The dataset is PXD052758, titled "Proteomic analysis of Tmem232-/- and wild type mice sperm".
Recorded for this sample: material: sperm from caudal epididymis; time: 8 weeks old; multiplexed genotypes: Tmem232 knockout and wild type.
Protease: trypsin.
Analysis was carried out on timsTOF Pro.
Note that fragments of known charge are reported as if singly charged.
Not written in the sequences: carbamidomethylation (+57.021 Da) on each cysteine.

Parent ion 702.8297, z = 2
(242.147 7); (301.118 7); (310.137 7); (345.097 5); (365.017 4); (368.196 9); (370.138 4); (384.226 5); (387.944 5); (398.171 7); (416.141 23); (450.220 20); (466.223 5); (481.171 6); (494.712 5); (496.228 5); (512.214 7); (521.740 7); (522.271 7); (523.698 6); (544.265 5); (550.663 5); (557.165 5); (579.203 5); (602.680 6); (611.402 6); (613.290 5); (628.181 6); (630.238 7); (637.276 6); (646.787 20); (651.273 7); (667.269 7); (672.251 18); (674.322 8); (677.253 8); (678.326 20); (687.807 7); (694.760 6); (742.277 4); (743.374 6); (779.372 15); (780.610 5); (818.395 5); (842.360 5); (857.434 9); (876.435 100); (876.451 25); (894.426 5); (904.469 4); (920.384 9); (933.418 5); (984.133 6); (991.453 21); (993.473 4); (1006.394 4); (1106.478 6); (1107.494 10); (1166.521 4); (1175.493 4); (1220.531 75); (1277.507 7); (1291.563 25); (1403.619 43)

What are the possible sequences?
IAGGDDPTEVSSEK (99%)

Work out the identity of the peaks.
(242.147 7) [b3]; (301.118 7) [?]; (310.137 7) [?]; (345.097 5) [?]; (365.017 4) [?]; (368.196 9) [?]; (370.138 4) [?]; (384.226 5) [?]; (387.944 5) [?]; (398.171 7) [?]; (416.141 23) [?]; (450.220 20) [y4]; (466.223 5) [?]; (481.171 6) [?]; (494.712 5) [?]; (496.228 5) [y9++]; (512.214 7) [?]; (521.740 7) [?]; (522.271 7) [?]; (523.698 6) [?]; (544.265 5) [?]; (550.663 5) [?]; (557.165 5) [?]; (579.203 5) [?]; (602.680 6) [?]; (611.402 6) [?]; (613.290 5) [?]; (628.181 6) [?]; (630.238 7) [?]; (637.276 6) [y13-H2O++]; (646.787 20) [?]; (651.273 7) [?]; (667.269 7) [?]; (672.251 18) [?]; (674.322 8) [?]; (677.253 8) [?]; (678.326 20) [y6]; (687.807 7) [?]; (694.760 6) [?]; (742.277 4) [?]; (743.374 6) [?]; (779.372 15) [y7]; (780.610 5) [?]; (818.395 5) [?]; (842.360 5) [?]; (857.434 9) [?]; (876.435 100) [y8]; (876.451 25) [?]; (894.426 5) [?]; (904.469 4) [?]; (920.384 9) [?]; (933.418 5) [?]; (984.133 6) [?]; (991.453 21) [y9]; (993.473 4) [?]; (1006.394 4) [?]; (1106.478 6) [y10]; (1107.494 10) [?]; (1166.521 4) [?]; (1175.493 4) [?]; (1220.531 75) [y12]; (1277.507 7) [?]; (1291.563 25) [y13]; (1403.619 43) [?]